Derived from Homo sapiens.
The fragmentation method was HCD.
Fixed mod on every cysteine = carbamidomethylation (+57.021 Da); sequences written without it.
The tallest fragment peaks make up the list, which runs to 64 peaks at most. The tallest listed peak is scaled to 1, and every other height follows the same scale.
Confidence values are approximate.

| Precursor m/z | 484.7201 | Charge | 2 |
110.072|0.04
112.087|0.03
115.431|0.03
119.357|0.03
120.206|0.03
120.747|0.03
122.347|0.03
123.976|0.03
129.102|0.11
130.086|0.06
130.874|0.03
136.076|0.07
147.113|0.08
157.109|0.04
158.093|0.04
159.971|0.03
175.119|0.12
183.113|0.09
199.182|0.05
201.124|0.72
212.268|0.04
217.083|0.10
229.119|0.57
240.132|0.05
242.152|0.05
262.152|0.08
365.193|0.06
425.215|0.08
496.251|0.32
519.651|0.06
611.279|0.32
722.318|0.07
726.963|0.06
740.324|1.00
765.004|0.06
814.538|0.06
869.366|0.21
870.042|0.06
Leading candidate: VEEDAYSR
Certainty: almost certain, 99%
Alternatives: n/a
Mods: none | Theoretical neutral mass: 967.4247 Da | Precursor error: +1.0 ppm | Explained intensity: 75% | Protein match: Oxysterol-binding protein-related protein 5 (OSBPL5, Q9H0X9) | Position in protein: 418-425 | Observed mass: 967.426 Da
Assignments:
112.09 → Imm-R-NH3
136.08 → Imm-Y
157.11 → y(1)-H2O
158.09 → y(1)-NH3
175.12 → y(1)
201.12 → a(2)
229.12 → b(2)
262.15 → y(2)
425.22 → y(3)
496.25 → y(4)
611.28 → y(5)
722.32 → y(6)-H2O
740.32 → y(6)
869.37 → y(7)